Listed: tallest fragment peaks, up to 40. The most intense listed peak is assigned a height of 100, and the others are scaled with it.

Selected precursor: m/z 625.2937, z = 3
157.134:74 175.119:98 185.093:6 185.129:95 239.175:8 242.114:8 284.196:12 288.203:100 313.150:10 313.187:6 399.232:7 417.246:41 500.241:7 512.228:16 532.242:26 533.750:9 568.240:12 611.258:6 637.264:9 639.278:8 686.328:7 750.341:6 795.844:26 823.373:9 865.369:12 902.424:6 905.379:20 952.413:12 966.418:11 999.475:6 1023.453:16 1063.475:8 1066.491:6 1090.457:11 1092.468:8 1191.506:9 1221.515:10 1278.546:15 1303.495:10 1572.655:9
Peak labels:
157.13 → a2
175.12 → y1
185.09 → int. PS
185.13 → b2
242.11 → int. PSG
284.20 → b3
288.20 → y2
313.15 → int. PSGA
399.23 → y3-H2O
417.25 → y3
568.24 → y4
639.28 → y5
795.84 → y15 2+
905.38 → y7
1090.46 → y9
1191.51 → y10
1278.55 → y11
Peptide: AIVPSGASTGQHEAC[Trioxidation]ELR
Conf.: high
Also possible: none in contention
Modifications: trioxidation on C15
Precursor mass error: -2.3 ppm
Backbone bonds with an ion: 11 of 17
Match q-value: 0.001
From protein: Enolase (SMACR_00379, A0A8S8ZQ61)
Protein positions: 33-50
Organism: Sordaria macrospora
Order not shown by the fragments: A1-I2, P4-A7, G10-Q11, H12-E13

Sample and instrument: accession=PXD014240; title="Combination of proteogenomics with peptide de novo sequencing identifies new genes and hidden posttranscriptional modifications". The sample was taken from Sordaria macrospora. The sample was digested using trypsin.